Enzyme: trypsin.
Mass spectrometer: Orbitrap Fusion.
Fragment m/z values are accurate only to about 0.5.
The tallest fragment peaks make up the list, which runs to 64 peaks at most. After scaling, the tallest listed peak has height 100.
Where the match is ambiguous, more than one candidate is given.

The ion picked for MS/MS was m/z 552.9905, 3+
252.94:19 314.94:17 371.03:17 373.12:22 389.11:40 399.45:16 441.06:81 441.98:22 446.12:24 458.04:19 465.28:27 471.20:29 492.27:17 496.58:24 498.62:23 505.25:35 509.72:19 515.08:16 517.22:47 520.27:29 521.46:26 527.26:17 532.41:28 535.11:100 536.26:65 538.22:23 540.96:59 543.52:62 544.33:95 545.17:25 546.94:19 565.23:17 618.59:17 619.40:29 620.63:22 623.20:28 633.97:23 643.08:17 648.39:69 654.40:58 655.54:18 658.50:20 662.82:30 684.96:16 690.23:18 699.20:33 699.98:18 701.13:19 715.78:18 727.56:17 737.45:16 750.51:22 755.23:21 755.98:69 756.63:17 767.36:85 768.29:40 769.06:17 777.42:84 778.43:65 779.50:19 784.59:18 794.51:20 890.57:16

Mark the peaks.
b7 at 767.36 | y6 at 777.42 | b8++ at 441.06 | y5 at 648.39 | b13++ at 755.98 | b6 at 654.40 | b7 isotope at 768.29 | b9++ at 505.25 | b12++ at 699.20 | y4 at 520.27 | b6 isotope at 655.54 | y7 at 890.57

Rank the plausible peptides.
1. LLNELALLEQPYIK (confidence 99%)

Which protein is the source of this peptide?
Elongation factor Ts, mitochondrial (EFTS, A0A8T2V4G2), residues 228 to 241.

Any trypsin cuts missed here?
None present.

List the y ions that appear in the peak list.
y4, y5, y6 and y7.

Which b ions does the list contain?
b6, b7, b8, b9, b12 and b13.